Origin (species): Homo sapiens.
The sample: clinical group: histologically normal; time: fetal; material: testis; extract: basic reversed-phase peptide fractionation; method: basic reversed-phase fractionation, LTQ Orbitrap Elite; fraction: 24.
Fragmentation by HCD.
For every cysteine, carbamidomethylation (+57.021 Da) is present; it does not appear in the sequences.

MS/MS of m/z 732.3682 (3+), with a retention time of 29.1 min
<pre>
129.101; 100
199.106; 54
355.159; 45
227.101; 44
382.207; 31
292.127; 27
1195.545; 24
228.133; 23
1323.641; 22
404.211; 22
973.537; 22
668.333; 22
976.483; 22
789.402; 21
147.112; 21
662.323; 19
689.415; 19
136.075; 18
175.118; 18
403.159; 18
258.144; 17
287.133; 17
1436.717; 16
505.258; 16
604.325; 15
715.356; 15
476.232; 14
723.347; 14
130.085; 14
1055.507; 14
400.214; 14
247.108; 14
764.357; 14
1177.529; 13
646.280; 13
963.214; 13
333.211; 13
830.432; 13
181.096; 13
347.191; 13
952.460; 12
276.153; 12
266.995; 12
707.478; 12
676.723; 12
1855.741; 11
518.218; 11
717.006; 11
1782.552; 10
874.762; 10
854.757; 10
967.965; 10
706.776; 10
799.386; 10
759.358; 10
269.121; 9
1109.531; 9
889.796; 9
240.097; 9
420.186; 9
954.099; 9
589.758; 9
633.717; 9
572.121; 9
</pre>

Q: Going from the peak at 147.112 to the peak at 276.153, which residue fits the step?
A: The spacing of 129.041 matches glutamate (E), whose residue mass is 129.043.

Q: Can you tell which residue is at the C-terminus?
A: Lysine [K].

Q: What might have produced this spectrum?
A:
- PEQYQILKENYGQKEAEK (confidence 0.99)

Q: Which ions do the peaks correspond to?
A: y1-H2O (129.101) | y1-NH3 (130.085) | imm Y (136.075) | y1 (147.112) | a2 (199.106) | b2 (227.101) | y2-H2O (258.144) | y2 (276.153) | internal-QY (292.127) | y3 (347.191) | b3 (355.159) | internal-QYQ (420.186) | y4 (476.232) | b4 (518.218) | y10-NH3++ (589.758) | y5 (604.325) | b5 (646.280) | y11++ (662.323) | y6-NH3 (715.356) | b12-H2O++ (723.347) | b6 (759.358) | y7 (789.402) | y14-H2O++ (830.432) | y8 (952.460) | y16-NH3++ (976.483) | y10-H2O (1177.529) | y10 (1195.545) | y11 (1323.641) | y12 (1436.717)